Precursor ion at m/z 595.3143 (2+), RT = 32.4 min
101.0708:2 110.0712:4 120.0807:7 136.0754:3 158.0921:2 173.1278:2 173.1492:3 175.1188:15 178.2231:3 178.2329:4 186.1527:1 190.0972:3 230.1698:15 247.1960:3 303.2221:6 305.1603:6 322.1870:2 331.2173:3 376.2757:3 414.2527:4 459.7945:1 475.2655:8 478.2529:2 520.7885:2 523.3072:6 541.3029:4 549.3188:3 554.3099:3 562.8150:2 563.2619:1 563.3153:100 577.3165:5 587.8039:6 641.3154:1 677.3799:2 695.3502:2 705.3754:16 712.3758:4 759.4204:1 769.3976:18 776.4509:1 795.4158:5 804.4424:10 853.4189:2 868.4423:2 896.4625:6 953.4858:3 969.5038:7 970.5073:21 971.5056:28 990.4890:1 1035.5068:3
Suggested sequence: (tmt)-TM(ox)YQVFR
Estimated probability: 0.99
Other candidates: none close
Calculated mass: 1188.6164 Da
Error: -2.0 ppm
Explained intensity: 59%
Backbone bonds with an ion: 5 of 6
Organism: Rattus norvegicus
Neutral mass: 1188.614 Da
Order not fixed by the main ion series: Q4-V5
Explained peaks: {"101.0708": "Q immonium", "120.0807": "F immonium", "136.0754": "Y immonium", "158.0921": "y1-NH3", "175.1188": "y1", "230.1698": "cleaved tag", "303.2221": "a1", "305.1603": "y2-NH3", "322.1870": "y2", "331.2173": "b1", "414.2527": "b2-CH4SO", "478.2529": "b2", "549.3188": "y4", "563.3153": "precursor-CH4SO++", "577.3165": "b3-CH4SO", "641.3154": "b3", "695.3502": "y5-NH3", "705.3754": "b4-CH4SO", "712.3758": "y5", "795.4158": "y6-CH4SO", "804.4424": "b5-CH4SO", "868.4423": "b5"}

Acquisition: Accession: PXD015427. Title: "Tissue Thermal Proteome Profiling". Taxonomy: Rattus norvegicus. Protease for the digest: trypsin. Mass spectrometer Q Exactive, fragmentation HCD.